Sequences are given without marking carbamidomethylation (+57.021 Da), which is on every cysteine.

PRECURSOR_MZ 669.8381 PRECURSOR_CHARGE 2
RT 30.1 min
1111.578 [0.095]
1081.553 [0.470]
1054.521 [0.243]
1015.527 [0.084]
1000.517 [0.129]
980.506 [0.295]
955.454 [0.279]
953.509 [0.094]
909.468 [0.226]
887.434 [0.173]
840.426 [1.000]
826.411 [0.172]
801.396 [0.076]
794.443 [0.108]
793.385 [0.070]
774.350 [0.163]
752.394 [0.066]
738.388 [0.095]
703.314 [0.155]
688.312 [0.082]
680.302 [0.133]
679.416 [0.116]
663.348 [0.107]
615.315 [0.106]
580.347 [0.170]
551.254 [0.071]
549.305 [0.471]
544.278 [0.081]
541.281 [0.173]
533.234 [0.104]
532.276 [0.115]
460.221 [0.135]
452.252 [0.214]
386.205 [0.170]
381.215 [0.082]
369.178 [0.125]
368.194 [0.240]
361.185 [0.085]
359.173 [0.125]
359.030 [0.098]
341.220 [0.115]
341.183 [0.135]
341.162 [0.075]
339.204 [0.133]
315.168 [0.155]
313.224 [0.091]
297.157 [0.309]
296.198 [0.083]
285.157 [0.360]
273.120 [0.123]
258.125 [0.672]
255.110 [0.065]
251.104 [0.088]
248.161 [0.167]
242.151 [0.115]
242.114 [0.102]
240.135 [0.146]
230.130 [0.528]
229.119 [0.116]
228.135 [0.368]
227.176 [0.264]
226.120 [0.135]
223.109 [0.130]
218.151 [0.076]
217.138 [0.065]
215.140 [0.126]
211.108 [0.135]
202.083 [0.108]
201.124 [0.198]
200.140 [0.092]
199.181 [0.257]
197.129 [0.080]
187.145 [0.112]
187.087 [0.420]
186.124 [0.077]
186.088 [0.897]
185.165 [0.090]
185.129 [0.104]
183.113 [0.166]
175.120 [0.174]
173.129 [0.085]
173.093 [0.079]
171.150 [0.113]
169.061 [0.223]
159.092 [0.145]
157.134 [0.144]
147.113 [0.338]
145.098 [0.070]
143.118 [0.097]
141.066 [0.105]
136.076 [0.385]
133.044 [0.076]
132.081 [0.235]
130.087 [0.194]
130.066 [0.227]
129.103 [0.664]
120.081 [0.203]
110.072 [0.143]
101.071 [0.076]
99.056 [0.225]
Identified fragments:
y1 +K 147.113
y2 +T 248.161
y4 +GF 452.252
y5 +K 580.347
y6 +V 679.416
y7 +D 794.443
y8 +D 909.468
y9 +A 980.506
y10 +T 1081.553
y10^2+ 541.281
b2 +AW 258.125
b3 +T 359.173
b8 887.434
y1-H2O 129.103
y1-NH3 130.087
y10-H2O^2+ 532.276
b3-H2O 341.162
a2 230.130
Imm-F 120.081
Imm-W 159.092
Candidate: AWTADDVKGFTK
Match confidence: confident, 99%
Also possible: none found
Modifications: none
Calculated monoisotopic mass: 1337.6616 Da
Precursor error: +0.1 ppm
Share of listed intensity explained: 28%
Cleavages seen: 9 of 11
Precursor neutral mass: 1337.662 Da
Further peaks fit a co-eluting peptide: LNSAIPQAYYAK, 2+, precursor 669.86. Ions: y2 218.151, b2 228.135, b3 315.168, y3 381.215, b4 386.205, y4 544.278, y5 615.315, y7 840.426, y8 953.509, y10 1111.578

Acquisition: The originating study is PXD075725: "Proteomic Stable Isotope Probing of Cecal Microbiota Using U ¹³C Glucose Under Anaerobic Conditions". The sample: organism: mouse cecal microbiota; treatment: 100% U-13C glucose labelling; medium: deoxygenated M9 medium with 0.3 g/L sodium thioglycolate; setting: anaerobic incubation. The protease used was trypsin. Acquisition details: instrument Orbitrap Fusion Lumos, fragmentation HCD.